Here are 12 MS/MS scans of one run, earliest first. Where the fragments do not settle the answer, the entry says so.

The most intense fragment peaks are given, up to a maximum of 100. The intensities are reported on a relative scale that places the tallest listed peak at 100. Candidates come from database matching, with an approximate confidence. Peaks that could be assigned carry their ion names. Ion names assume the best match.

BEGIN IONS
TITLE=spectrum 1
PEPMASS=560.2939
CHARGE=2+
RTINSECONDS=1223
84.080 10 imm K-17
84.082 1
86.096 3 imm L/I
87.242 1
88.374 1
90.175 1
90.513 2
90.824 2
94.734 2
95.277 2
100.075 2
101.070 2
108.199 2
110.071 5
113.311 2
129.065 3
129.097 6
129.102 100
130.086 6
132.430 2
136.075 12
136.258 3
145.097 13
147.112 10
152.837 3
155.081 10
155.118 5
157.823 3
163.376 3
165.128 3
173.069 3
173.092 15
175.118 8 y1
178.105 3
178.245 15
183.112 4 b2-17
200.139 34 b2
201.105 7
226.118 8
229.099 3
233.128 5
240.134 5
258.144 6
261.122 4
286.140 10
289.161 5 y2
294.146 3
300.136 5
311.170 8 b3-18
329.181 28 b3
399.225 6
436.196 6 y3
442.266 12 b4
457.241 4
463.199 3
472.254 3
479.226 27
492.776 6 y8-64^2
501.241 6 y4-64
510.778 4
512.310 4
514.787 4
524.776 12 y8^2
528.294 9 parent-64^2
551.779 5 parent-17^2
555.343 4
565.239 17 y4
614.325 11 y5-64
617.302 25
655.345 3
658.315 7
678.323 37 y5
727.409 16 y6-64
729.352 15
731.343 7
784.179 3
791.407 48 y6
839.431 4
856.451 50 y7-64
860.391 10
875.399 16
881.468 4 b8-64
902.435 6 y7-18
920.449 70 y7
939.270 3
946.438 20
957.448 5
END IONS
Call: AKEIIEM(+15.99)NR
Confidence in the match: near certain
Calculated mass: 1118.5754 Da
Stretches of unproven order: none
Looks chimeric with: YPMAGETSHK, charge 2, m/z 560.76; its peaks: y1 = 147.112; b2 = 261.122; b4 = 463.199; y4 = 472.254; y6 = 658.315; y7 = 729.352; y8 = 860.391; y9 = 957.448

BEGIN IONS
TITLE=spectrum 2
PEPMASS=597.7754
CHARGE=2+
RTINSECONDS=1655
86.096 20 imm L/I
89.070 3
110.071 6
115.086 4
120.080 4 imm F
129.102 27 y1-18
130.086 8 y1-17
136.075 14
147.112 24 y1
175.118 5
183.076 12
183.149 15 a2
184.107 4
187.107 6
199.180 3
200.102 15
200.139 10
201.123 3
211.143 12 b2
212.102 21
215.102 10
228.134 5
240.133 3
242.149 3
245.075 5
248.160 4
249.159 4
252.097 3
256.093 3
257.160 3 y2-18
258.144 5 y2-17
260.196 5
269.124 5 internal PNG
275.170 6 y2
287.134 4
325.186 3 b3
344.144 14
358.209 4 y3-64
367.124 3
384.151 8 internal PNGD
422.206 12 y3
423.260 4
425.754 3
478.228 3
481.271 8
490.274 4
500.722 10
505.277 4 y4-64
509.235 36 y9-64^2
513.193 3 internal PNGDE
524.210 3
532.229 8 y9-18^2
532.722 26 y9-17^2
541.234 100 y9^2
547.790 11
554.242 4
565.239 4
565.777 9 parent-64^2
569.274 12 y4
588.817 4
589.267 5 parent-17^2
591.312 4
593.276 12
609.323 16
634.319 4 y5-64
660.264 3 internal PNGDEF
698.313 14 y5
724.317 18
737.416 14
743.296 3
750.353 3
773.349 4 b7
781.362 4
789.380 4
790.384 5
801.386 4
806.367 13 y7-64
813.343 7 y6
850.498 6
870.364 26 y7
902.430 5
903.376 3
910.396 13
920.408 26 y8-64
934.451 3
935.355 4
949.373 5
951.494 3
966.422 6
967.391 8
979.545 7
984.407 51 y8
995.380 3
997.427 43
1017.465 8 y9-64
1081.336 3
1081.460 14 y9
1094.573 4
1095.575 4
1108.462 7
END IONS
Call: LPNGDEFM(+15.99)QK
Confidence in the match: near certain
Calculated mass: 1193.5387 Da
Stretches of unproven order: none
Looks chimeric with: AQSWMSEETK, charge 2, m/z 598.77; its peaks: b2 = 200.102; y2 = 248.160; b3 = 287.134; y5 = 593.276; y6 = 724.317; y7 = 910.396; b8 = 949.373; y8 = 997.427

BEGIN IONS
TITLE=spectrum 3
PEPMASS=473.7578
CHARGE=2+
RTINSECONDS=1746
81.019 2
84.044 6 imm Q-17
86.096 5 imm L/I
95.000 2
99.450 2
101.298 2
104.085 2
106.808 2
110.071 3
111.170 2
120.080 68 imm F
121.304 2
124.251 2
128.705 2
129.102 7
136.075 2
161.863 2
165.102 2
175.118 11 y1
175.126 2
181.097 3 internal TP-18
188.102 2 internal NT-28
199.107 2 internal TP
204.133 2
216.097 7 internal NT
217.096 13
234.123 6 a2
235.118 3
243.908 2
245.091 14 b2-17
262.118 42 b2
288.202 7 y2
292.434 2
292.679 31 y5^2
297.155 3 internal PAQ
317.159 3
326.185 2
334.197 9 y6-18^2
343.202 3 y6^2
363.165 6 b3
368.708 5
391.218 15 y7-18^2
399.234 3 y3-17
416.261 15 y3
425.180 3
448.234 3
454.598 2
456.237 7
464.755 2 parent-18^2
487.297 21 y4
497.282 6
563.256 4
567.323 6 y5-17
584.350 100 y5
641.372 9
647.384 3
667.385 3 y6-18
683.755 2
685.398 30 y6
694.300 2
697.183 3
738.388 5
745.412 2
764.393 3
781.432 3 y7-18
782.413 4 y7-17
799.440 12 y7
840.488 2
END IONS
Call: FNTPAQLR
Confidence in the match: near certain
Calculated mass: 945.5032 Da
Stretches of unproven order: none

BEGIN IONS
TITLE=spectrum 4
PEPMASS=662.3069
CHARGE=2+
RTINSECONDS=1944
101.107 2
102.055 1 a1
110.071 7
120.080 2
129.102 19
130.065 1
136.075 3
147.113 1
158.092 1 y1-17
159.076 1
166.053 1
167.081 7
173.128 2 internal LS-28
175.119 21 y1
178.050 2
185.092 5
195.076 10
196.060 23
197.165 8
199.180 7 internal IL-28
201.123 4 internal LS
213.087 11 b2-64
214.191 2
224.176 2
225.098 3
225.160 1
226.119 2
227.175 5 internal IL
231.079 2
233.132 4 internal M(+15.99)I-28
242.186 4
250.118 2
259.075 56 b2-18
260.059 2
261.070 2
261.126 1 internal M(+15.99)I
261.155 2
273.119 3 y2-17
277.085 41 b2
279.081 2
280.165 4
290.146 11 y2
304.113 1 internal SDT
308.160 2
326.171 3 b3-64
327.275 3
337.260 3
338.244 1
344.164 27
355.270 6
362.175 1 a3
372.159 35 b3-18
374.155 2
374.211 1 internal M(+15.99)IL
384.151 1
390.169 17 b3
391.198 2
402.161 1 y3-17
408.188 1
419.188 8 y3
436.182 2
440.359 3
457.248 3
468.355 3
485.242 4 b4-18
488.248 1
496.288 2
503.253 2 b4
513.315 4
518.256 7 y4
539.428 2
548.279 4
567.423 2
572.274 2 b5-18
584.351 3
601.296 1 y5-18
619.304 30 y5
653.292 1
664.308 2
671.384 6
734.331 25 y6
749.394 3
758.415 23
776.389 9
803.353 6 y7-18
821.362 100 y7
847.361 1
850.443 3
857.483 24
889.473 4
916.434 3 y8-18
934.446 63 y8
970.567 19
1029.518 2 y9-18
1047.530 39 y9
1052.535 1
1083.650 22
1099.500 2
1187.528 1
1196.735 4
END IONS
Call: EM(+15.99)ILSDTVEDR
Confidence in the match: near certain
Calculated mass: 1322.6024 Da
Stretches of unproven order: E1-M2

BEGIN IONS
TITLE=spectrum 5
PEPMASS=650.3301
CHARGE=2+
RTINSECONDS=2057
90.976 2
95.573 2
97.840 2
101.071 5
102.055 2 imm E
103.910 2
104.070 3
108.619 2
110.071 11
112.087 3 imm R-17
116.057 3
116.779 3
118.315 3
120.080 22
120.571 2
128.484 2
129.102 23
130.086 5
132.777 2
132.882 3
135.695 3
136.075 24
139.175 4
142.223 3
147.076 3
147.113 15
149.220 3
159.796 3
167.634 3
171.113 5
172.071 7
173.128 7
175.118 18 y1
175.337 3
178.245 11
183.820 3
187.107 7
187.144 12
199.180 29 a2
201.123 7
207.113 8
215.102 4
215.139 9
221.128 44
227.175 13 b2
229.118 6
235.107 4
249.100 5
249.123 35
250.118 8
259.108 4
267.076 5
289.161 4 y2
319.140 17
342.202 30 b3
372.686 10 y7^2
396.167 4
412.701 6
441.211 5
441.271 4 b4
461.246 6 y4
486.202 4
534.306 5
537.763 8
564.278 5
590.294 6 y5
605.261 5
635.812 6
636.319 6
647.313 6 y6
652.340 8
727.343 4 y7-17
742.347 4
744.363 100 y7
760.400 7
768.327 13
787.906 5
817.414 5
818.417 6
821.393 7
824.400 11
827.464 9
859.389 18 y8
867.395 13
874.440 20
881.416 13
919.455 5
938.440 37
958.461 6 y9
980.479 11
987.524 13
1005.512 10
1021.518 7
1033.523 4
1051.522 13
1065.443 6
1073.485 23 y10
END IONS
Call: LLDVDPGEATNR
Confidence in the match: near certain
Calculated mass: 1298.6466 Da
Stretches of unproven order: A9-T10
Looks chimeric with: TFLGGPYGM(+15.99)NVK, charge 2, m/z 650.32; its peaks: y1 = 147.113; b2 = 249.123; y5 = 564.278; y7 = 824.400; y8 = 881.416; y9 = 938.440; y10 = 1051.522

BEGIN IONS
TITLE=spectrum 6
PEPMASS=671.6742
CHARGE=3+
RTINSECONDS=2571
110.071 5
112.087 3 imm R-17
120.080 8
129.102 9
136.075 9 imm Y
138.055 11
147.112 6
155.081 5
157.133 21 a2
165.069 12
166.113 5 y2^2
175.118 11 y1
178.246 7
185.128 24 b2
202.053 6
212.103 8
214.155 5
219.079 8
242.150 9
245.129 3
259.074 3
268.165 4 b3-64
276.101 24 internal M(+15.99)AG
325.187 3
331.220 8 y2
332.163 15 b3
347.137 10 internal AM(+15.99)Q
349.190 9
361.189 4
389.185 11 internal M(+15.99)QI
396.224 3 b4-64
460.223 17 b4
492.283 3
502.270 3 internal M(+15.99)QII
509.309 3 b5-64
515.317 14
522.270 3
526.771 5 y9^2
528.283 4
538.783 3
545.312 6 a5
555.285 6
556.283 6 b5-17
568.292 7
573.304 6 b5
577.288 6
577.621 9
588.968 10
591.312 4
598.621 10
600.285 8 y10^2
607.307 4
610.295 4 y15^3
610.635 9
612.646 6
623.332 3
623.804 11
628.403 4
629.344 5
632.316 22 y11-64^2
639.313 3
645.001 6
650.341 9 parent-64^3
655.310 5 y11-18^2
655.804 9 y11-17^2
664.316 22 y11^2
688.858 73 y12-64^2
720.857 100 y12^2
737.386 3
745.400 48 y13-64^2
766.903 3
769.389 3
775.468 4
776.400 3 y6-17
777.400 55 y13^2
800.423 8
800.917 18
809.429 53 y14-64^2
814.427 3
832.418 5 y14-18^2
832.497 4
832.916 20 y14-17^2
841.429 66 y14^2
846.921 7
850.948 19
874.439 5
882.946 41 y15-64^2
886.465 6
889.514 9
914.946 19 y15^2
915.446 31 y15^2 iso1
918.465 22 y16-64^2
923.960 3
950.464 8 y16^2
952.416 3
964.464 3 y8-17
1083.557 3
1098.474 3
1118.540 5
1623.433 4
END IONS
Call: LAM(+15.99)QIIQM(+15.99)AGMYLGERR
Confidence in the match: near certain
Calculated mass: 2012.0006 Da
Stretches of unproven order: A9-E15

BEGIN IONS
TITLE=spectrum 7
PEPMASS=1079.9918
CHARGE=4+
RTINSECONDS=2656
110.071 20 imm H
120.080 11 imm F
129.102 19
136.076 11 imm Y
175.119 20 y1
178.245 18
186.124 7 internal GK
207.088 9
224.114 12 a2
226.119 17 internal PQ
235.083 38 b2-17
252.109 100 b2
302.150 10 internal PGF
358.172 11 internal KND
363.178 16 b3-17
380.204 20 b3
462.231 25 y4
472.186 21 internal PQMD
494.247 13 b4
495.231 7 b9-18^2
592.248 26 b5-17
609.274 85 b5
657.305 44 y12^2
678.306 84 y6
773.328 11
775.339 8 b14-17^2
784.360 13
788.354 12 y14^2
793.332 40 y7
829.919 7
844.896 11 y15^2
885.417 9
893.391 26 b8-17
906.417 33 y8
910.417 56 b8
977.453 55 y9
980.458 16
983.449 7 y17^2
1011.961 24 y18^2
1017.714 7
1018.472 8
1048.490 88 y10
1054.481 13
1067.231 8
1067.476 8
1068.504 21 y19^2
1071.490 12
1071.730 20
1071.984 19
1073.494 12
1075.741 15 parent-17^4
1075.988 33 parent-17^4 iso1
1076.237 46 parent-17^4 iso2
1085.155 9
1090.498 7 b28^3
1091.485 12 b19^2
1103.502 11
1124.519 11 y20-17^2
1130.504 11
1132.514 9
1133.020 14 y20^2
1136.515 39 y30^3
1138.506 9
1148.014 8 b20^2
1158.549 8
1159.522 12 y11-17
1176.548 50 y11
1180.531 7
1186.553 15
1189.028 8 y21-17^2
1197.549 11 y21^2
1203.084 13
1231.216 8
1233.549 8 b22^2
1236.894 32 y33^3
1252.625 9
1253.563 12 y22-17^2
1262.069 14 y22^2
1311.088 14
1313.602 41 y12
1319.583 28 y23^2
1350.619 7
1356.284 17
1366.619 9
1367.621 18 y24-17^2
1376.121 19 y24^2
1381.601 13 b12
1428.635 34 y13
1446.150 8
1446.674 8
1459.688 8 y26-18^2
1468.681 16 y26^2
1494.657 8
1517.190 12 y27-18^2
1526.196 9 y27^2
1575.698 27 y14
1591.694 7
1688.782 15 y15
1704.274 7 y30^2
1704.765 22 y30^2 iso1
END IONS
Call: NHKNDPGFPQMDGKLDEEELGNYLFDHQAALDSEGTER
Confidence in the match: near certain
Calculated mass: 4315.9353 Da
Stretches of unproven order: N1-H2, P6-F8, P9-M11, G13-K14, S33-E34, G35-E37

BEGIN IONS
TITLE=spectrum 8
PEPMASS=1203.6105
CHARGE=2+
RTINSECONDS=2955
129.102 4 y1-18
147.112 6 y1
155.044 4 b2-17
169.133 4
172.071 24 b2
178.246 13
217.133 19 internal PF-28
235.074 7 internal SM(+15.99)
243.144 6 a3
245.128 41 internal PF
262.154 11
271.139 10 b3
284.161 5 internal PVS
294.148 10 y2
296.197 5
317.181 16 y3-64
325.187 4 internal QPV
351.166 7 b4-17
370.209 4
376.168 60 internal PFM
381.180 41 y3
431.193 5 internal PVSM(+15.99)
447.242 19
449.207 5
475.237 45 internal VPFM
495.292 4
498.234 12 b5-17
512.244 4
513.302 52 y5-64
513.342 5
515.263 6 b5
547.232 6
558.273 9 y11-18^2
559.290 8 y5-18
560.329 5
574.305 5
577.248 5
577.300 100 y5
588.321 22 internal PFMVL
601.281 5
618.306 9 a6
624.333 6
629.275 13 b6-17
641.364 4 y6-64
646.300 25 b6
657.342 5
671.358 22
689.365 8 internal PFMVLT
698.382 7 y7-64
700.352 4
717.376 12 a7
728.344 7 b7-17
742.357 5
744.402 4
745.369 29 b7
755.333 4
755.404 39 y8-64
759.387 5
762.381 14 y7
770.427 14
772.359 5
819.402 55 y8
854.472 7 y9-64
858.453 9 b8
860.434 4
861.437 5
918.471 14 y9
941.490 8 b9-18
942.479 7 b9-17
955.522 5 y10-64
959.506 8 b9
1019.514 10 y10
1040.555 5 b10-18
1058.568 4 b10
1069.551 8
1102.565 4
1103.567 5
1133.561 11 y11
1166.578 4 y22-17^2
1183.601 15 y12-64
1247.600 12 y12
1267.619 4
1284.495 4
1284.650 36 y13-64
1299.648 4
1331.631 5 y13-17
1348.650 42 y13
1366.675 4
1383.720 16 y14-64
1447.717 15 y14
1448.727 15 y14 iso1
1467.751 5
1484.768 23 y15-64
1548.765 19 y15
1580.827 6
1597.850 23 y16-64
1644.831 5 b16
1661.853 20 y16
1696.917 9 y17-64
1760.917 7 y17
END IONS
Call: GNVPFMVLTVTNNTVGGQPVSM(+15.99)K
Confidence in the match: near certain
Calculated mass: 2405.2083 Da
Stretches of unproven order: G1-N2, P4-F5, G17-Q18, P19-V20

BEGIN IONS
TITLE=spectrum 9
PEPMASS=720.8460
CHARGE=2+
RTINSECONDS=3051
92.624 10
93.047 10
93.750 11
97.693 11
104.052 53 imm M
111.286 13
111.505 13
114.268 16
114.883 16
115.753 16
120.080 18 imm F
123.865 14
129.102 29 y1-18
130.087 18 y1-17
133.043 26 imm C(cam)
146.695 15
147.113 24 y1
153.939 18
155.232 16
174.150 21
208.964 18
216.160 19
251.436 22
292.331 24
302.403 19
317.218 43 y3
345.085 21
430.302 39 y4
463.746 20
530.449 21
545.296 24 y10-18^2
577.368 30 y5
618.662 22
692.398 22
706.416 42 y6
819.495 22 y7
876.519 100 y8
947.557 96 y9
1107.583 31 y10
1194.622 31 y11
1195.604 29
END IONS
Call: MDSC(+57.02)AGLEFLGIK
Confidence in the match: near certain
Calculated mass: 1439.6789 Da
Stretches of unproven order: M1-D2, G11-I12

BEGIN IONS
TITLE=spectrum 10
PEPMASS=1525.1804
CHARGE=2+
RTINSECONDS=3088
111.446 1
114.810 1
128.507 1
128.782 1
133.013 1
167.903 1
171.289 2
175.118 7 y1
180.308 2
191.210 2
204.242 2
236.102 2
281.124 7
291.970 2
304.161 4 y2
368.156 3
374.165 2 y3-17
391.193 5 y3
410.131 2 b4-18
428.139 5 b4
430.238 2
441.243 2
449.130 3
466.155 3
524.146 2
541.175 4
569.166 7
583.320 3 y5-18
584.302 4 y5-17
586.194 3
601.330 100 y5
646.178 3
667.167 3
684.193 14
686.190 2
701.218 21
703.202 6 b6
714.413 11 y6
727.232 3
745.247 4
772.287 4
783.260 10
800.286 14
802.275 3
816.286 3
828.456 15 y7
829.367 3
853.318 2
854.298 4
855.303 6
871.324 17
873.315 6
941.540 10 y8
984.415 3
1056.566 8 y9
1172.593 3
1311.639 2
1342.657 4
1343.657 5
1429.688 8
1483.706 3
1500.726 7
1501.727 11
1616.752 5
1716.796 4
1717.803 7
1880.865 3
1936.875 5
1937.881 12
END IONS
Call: (-17.03)-QNSDC(+57.02)DVAIQGYTDASGNNDINIPLSER
Confidence in the match: very likely
Calculated mass: 3048.3367 Da
Stretches of unproven order: Q1-D4, C5-D6, V7-N19, P24-L25

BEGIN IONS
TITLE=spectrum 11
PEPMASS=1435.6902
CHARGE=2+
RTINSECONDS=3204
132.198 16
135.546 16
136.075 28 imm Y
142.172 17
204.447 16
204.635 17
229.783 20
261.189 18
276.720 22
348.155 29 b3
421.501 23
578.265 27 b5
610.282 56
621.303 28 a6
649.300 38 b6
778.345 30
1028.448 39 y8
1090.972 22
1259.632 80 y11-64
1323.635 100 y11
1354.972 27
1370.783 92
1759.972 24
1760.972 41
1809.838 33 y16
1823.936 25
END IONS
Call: AEFMVAVEALGETAQPVVATQNEYM(+15.99)R
Confidence in the match: toss-up

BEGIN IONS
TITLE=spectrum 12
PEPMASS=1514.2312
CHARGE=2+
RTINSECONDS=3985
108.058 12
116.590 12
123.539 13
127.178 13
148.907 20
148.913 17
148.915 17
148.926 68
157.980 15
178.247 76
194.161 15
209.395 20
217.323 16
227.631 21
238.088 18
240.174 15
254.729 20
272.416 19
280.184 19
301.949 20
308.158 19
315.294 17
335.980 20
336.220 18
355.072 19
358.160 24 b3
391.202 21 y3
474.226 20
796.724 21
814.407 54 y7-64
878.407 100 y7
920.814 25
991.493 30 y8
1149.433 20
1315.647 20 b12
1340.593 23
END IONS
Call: DLETQSEITANLMSQLYVLPNFEM(+15.99)PK
Confidence in the match: toss-up

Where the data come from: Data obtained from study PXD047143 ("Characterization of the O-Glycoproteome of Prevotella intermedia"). The sample originates from Prevotella intermedia ATCC 25611 = DSM 20706. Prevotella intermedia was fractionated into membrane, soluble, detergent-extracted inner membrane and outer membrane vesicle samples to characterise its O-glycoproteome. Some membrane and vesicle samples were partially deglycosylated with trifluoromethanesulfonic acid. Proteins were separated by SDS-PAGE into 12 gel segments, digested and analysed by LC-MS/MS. Conditions of this sample: strain: ATCC 25611. Digest: trypsin. The instrument was Orbitrap Fusion Lumos.